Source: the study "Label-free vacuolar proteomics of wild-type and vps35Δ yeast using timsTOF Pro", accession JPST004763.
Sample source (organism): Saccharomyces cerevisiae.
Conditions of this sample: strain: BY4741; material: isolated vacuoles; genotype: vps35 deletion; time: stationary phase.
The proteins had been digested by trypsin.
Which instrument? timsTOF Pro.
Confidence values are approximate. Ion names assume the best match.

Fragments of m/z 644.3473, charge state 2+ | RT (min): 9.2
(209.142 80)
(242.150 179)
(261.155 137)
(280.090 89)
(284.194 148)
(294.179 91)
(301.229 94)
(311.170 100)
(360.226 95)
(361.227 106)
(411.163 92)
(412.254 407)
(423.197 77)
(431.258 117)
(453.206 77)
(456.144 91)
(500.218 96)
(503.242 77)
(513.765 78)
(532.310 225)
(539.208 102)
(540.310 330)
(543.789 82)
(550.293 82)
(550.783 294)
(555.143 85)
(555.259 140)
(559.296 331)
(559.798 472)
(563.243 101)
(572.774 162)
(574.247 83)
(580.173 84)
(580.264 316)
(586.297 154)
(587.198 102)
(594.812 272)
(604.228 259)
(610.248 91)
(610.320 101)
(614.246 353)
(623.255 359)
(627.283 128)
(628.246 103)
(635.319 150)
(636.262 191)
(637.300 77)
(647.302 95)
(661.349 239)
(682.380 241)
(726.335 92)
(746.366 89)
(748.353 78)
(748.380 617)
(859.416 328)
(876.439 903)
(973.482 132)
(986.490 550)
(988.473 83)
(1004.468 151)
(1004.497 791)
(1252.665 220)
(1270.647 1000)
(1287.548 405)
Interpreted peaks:
y8: 876.439
y9: 1004.497
y7: 748.380
y9-H2O: 986.490
b4: 412.254
y10++: 559.296
b5: 540.310
y8-NH3: 859.416
y10-NH3++: 550.783
y11++: 594.812
y6: 661.349
y5: 532.310
int LQ: 242.150
y11-NH3++: 586.297
b3: 284.194
y2: 261.155
y4: 431.258
b6-NH3: 610.320
y3: 360.226
y10-H2O++: 550.293
Candidate: VALQQSETAVNK
Posterior probability: 0.99
Calculated monoisotopic mass: 1286.6830 Da; Precursor mass error: -2.3 ppm; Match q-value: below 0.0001; Species: Saccharomyces cerevisiae; Order taken from the database: N11-K12